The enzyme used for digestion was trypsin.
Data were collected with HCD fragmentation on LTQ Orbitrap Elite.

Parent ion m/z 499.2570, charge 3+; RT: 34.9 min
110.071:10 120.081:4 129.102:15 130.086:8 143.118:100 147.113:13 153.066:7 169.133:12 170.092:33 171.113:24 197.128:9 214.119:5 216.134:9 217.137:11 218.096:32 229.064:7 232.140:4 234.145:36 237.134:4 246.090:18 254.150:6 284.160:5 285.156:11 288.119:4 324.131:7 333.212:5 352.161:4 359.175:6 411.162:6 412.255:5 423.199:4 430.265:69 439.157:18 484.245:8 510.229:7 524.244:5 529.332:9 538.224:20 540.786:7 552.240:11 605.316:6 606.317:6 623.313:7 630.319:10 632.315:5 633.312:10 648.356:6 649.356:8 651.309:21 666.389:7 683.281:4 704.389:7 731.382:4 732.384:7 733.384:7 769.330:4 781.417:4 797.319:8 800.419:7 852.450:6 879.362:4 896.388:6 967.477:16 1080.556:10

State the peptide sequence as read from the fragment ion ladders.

With a charge of 3+, the precursor at m/z 499.2570 amounts to 1494.749 Da as a neutral molecule.

y series from the C-terminal end, starting value H2O + H+ (19.018):
y1 147.113: +128.095 = K
y2 234.145: +87.032 = S
y3 333.212: +99.067 = V
y4 430.265: +97.053 = P
y5 529.332: +99.067 = V
y6 666.389: +137.057 = H
y7 781.417: +115.028 = D
y8 852.450: +71.033 = A
y9 967.477: +115.027 = D
y10 1080.556: +113.079 = L/I
The gap from the last y ion to the whole peptide (MH+) is 415.20, which corresponds to a gap of unknown composition

We read the b series from the N-terminus, starting from a proton (1.007):
b2 171.113: +170.106 = possibly A + V, or G + L/I
b3 285.156: +114.043 = N

Joining the ladders at b 285.156 and y 1080.556: 131.05 = M

What the steps support is <170.106>NMLDADHVPVSK; they leave the rest open. L is written for L/I.

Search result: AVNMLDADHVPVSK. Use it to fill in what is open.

AV weighs 170.106, for the gap of 170.106.
The peptide's calculated mass is 1494.750 Da.

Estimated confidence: secure
Assigned peaks: 143.118 (a2), 430.265 (y4), 234.145 (y2), 218.096 (NM-CO internal), 171.113 (b2), 246.090 (NM internal), 439.157 (DADH internal), 967.477 (y9), 129.102 (y1-H2O), 147.113 (y1), 169.133 (VP-CO internal), 285.156 (b3), 110.071 (imm H), 1080.556 (y10), 216.134 (y2-H2O), 197.128 (VP internal), 529.332 (y5), 130.086 (y1-NH3), 484.245 (y9++), 649.356 (y6-NH3), 666.389 (y6), 324.131 (ADH internal), 540.786 (y10++), 852.450 (y8), 359.175 (NML internal), 214.119 (VN internal), 412.255 (y4-H2O), 333.212 (y3), 284.160 (PVS internal), 781.417 (y7), 352.161 (DHV internal), 423.199 (ADHV internal), 237.134 (HV internal)